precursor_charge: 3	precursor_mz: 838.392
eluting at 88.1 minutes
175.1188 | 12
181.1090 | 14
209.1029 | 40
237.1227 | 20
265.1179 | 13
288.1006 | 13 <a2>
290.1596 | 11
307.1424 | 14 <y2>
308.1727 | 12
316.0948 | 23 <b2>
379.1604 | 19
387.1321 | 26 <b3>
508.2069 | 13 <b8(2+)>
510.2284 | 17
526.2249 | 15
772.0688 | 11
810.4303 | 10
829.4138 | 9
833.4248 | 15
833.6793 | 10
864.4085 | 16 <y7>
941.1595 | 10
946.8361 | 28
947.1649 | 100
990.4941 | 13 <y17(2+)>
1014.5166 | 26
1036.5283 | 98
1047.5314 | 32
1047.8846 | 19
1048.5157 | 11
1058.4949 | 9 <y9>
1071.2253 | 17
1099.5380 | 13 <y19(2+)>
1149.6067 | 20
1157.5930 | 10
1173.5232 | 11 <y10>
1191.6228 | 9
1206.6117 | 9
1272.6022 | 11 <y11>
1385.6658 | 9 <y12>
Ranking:
* (+26.02)-C(+57.02)EAFGWHTIIVDGHSVEELC(+57.02)K 85%
Modifications: an acetaldehyde adduct on the N-terminus, carbamidomethylation on C1 and carbamidomethylation on C20 | Intensity explained: 22% | Cleavages seen: 10 of 20 | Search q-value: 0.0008 | Measured neutral mass: 2512.154 Da | Order not shown by the fragments: C1-E2, G5-T8, G13-H14, S15-L19, C20-K21

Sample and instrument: The sample is from Mus musculus. The sample: strain: C57BL/6; material: jejunum enterocytes. Digest: trypsin. For these spectra the fragmentation method was HCD.